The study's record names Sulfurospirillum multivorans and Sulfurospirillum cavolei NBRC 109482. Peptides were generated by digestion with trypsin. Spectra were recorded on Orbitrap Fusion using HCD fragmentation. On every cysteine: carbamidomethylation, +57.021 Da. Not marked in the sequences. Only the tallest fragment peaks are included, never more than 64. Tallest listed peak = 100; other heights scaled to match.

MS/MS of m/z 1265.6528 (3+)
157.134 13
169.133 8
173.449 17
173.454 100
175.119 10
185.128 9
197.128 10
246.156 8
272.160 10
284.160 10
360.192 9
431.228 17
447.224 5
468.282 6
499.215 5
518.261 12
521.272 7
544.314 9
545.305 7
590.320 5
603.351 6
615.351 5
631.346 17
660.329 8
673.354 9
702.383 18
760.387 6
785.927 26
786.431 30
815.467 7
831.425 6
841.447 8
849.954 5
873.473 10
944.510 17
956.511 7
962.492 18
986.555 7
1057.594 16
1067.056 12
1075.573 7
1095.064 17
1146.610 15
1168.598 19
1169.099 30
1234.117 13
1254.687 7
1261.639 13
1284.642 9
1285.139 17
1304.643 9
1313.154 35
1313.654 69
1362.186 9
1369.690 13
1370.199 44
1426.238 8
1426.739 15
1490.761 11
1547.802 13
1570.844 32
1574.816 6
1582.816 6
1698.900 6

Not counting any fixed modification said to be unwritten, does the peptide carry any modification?
No modification to report.

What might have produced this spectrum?
AISPVYAIELLGTMFGGYNVQPLVDALSSKDEAVAR
Match confidence: fairly high
Runners-up: none

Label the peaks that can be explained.
175.119: y1
246.156: y2
545.305: y5
660.329: y6
962.492: y9
1075.573: y10
1146.610: y11
1261.639: y12
1570.844: y15
785.927: y15^2
1698.900: y16
849.954: y16^2
956.511: y18^2
1095.064: y21^2
1168.598: y22^2
1234.117: y23^2
1284.642: y24^2
1313.154: y25^2
1369.690: y26^2
1426.238: y27^2
1490.761: y28^2
1582.816: y30^2
185.128: b2
272.160: b3
468.282: b5
631.346: b6
702.383: b7
815.467: b8
944.510: b9
1057.594: b10
841.447: y16-17^2
1304.643: y25-17^2
157.134: a2
603.351: a6
169.133: internal-PV-28
197.128: internal-PV
284.160: internal-SPV
360.192: internal-PVY
431.228: internal-PVYA
447.224: internal-SPVY
544.314: internal-PVYAI
673.354: internal-PVYAIE
786.431: y15^2+i
1169.099: y22^2+i
1285.139: y24^2+i
1313.654: y25^2+i
1426.739: y27^2+i

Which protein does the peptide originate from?
Aconitate hydratase B (acnB, A0AA86AM91, Sulfurospirillum multivorans), residues 81 to 116.

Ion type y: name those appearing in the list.
y1, y2, y5, y6, y9, y10, y11, y12, y15, y16, y18, y21, y22, y23, y24, y25, y26, y27, y28 and y30.

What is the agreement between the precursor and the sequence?
m/z (calc) = 1265.6606; error = -6.2 ppm.